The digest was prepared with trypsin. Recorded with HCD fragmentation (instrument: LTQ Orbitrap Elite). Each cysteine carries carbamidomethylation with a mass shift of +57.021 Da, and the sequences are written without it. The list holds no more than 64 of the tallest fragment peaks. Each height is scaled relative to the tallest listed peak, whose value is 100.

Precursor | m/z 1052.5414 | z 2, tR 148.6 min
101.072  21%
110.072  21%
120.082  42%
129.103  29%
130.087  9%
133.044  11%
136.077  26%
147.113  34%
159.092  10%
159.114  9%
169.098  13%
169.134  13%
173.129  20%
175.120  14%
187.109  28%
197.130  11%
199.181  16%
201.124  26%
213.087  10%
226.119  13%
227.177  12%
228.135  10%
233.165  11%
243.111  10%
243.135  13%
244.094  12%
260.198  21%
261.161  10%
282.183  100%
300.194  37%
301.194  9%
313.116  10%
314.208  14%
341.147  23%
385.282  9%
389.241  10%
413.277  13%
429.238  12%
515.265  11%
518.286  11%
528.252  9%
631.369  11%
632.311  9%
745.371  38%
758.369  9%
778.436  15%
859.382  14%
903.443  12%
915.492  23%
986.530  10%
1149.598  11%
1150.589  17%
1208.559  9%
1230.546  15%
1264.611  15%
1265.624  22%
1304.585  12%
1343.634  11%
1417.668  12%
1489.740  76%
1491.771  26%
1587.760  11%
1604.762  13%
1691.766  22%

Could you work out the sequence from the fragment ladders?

The precursor appears at m/z 1052.5414 with charge 2+; its neutral mass is 2103.068 Da.

The y ladder begins at 19.018 (water plus a proton) and is read from the C-terminus:
y1 147.113: +128.095 = K
y2 260.198: +113.085 = L/I
y3 389.241: +129.043 = E
y4 518.286: +129.045 = E
y5 631.369: +113.083 = L/I
y6 778.436: +147.067 = F
y7 915.492: +137.056 = H
y8 986.530: +71.038 = A
y9 1149.598: +163.068 = Y
y10 1264.611: +115.013 = D
y12 1489.740: +225.129 = a mass that would fit K + P, or P + Q
y13 1604.762: +115.022 = D
From the last y ion to the whole peptide (MH+): 499.31 = residues left unassigned

b series, N-terminal end first, starting from the mass of a proton (1.007):
b2 187.109: +186.102 = a mass that would fit S + V
b3 300.194: +113.085 = L/I
b4 413.277: +113.083 = L/I

b 413.277 plus y 1604.762 differs from the neutral mass plus two protons by 87.04 = S

Partial sequence: {186.102}LLSD{225.129}DYAHFLEELK. L = Leu or Ile.

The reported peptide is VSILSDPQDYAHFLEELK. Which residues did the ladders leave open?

Gap 186.102 -> VS (186.100)
Gap 225.129 -> PQ (225.111)
Total: 2103.052 Da calculated, 2103.068 Da from the precursor.

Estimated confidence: 0.99
Marked peaks: 101.072 (imm(Q)) | 110.072 (imm(H)) | 120.082 (imm(F)) | 129.103 (y_1-H2O) | 130.087 (y_1-NH3) | 136.077 (imm(Y)) | 147.113 (y_1) | 159.114 (a_2) | 169.098 (b_2-H2O) | 173.129 (internal-SI-CO) | 187.109 (b_2) | 199.181 (internal-IL-CO) | 201.124 (internal-SI) | 213.087 (internal-DP) | 226.119 (internal-PQ) | 227.177 (internal-IL) | 233.165 (internal-FL-CO) | 243.135 (internal-LE) | 244.094 (internal-QD) | 260.198 (y_2) | 261.161 (internal-FL) | 282.183 (b_3-H2O) | 300.194 (b_3) | 314.208 (internal-SIL) | 341.147 (internal-DPQ) | 385.282 (a_4) | 389.241 (y_3) | 413.277 (b_4) | 429.238 (internal-ILSD) | 518.286 (y_4) | 631.369 (y_5) | 745.371 (y_12^2+) | 778.436 (y_6) | 915.492 (y_7) | 986.530 (y_8) | 1149.598 (y_9) | 1264.611 (y_10) | 1265.624 (y_10 M+1) | 1489.740 (y_12) | 1604.762 (y_13)